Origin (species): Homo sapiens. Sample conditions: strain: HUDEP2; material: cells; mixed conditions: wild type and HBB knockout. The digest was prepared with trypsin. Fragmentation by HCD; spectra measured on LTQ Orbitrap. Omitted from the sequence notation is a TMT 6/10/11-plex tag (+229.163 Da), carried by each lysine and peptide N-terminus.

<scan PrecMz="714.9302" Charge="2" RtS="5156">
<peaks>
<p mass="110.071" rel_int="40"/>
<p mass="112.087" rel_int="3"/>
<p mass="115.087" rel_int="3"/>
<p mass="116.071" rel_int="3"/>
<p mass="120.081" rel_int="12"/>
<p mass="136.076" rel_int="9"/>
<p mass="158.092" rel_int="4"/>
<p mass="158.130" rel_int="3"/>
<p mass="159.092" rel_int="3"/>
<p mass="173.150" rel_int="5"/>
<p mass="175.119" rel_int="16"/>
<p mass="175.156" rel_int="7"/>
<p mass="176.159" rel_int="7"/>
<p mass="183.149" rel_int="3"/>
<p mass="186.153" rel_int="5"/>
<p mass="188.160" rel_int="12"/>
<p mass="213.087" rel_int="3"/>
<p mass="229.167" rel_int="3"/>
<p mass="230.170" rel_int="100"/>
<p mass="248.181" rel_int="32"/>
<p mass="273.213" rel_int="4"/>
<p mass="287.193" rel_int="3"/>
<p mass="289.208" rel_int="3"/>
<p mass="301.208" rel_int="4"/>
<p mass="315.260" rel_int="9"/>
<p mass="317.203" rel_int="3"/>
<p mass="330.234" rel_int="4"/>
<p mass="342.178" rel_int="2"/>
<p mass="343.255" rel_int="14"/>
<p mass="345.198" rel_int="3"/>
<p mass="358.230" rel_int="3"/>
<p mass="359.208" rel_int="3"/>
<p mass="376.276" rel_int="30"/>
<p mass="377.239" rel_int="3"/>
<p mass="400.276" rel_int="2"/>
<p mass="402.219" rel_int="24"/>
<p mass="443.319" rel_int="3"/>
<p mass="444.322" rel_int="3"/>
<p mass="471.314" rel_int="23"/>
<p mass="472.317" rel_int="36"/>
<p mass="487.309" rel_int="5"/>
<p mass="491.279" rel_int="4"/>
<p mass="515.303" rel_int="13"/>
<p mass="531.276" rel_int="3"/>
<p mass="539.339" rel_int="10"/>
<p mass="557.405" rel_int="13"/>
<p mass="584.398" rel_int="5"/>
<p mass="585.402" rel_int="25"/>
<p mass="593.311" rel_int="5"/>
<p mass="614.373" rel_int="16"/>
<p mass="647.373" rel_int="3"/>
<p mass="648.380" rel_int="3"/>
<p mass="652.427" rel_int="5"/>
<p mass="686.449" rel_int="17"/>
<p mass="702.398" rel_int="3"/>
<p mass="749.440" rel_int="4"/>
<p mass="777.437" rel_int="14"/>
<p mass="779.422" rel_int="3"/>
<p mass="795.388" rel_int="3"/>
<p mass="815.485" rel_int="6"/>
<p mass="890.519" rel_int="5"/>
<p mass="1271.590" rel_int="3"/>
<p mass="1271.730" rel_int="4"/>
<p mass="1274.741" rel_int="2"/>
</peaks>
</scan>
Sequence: GDIVYIYK
Confidence: 0.99
Theoretical neutral mass: 1427.8430 Da; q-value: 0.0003; Residues the ladder does not order: none
Fragment ions: 376.276 (y1) | 539.339 (y2) | 652.427 (y3) | 815.485 (y4) | 287.193 (b1) | 402.219 (b2) | 515.303 (b3) | 614.373 (b4) | 777.437 (b5) | 890.519 (b6) | 487.309 (a3) | 749.440 (a5) | 136.076 (immonium Y) | 230.170 (cleaved tag)